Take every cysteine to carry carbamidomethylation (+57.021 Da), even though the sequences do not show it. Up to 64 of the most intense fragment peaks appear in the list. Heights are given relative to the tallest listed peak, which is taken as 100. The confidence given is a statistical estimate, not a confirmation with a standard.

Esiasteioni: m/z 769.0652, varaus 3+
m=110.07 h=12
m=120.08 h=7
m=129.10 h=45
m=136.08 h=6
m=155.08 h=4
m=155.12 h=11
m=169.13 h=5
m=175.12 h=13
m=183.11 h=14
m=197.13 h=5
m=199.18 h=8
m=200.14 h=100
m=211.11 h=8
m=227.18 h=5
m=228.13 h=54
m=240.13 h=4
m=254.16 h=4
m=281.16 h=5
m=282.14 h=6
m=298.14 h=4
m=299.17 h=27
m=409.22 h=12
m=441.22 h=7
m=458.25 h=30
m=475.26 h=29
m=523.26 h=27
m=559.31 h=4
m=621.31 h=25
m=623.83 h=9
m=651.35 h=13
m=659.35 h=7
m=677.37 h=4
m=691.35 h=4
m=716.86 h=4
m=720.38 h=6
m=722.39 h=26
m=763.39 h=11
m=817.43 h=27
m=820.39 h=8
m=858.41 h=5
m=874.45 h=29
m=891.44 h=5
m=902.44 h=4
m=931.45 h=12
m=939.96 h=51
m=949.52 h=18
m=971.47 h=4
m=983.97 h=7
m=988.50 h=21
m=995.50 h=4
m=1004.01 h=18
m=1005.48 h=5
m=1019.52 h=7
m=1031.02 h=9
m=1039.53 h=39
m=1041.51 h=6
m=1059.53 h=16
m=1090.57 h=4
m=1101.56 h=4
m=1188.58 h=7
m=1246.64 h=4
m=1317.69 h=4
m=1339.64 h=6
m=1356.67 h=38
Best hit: NLAKPRPGDPAEANGPVYPWR 0.99
Source protein: Cartilage intermediate layer protein 2 (CILP2, Q8IUL8) | Species: Homo sapiens | Measured neutral mass: 2304.174 Da | Stretches of unproven order: N1-L2, R6-D9, P10-A11, P19-W20
Assigned peaks:
136.08: Imm-Y
155.08: int PG
169.13: int PV-CO
175.12: y1
197.13: int PV
200.14: a2
211.11: b2-NH3
228.13: b2
281.16: b3-H2O
282.14: b3-NH3
298.14: int PAE
299.17: b3
409.22: y6^2
441.22: y3-NH3
458.25: y3
475.26: b9^2
523.26: int PRPGD
559.31: b11^2
621.31: y4
623.83: b12^2
659.35: b13^2
720.38: y5
763.39: prec-NH3^3
817.43: y6
874.45: y7
891.44: y16^2
931.45: y17-NH3^2
939.96: y17^2
949.52: b9
971.47: y8-NH3
988.50: y8
995.50: y18-NH3^2
1004.01: y18^2
1031.02: y19-NH3^2
1039.53: y19^2
1059.53: y9
1188.58: y10
1246.64: b12
1317.69: b13
1339.64: y12-NH3
1356.67: y12

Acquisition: Biological source: Homo sapiens. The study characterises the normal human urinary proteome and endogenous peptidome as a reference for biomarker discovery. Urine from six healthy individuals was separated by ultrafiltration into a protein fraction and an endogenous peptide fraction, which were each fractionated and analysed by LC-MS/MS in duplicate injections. Fragmentation technique: HCD.